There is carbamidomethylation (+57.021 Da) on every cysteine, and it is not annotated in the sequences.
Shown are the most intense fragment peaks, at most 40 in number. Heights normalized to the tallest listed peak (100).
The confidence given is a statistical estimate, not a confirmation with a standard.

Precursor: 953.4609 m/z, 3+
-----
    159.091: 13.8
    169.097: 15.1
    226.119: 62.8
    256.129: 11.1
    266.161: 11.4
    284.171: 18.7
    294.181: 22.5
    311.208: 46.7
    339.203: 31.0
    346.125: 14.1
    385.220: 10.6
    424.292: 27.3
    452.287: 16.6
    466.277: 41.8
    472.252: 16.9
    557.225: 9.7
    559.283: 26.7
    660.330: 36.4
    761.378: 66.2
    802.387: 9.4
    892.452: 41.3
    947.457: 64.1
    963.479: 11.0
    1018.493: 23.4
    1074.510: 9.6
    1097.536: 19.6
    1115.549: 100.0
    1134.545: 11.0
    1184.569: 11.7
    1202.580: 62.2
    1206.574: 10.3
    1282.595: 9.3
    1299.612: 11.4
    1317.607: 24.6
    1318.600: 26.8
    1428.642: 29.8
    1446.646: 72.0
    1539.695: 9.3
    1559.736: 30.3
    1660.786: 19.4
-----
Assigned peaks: 284.17 is y2 | 385.22 is y3 | 472.25 is y4 | 559.28 is y5 | 660.33 is y6 | 761.38 is y7 | 947.46 is y8 | 1018.49 is y9 | 1115.55 is y10 | 1202.58 is y11 | 1317.61 is y12 | 1446.65 is y13 | 1559.74 is y14 | 1660.79 is y15 | 226.12 is b3 | 339.20 is b4 | 452.29 is b5 | 266.16 is y2-H2O | 1097.54 is y10-H2O | 1184.57 is y11-H2O | 1428.64 is y13-H2O | 311.21 is a4 | 424.29 is a5 | 169.10 is int. PA | 256.13 is int. SPA | 346.13 is int. TED | 159.09 is immonium W | 1318.60 is y12 M+1
Putative peptide: GPALLSSVTEDQTIEDSPAWTTSSTHK
P(correct): 99%
Mods: none; Theoretical neutral mass: 2857.3618 Da; Intensity explained: 82%; From protein: Uncharacterized protein (g.19950, A0A1B6F1Q0); Observed mass: 2857.361 Da; Order not shown by the fragments: G1-A3, S6-Q12, H26-K27

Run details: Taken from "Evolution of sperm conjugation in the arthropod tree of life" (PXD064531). Conditions of this sample: organism: Cuerna striata; material: spermatostyles (pooled from several males); extract: SDS-PAGE gel slice, in-gel tryptic digest; fraction: gel slice 2. The proteins were cleaved with trypsin. The instrument was Orbitrap Fusion Lumos.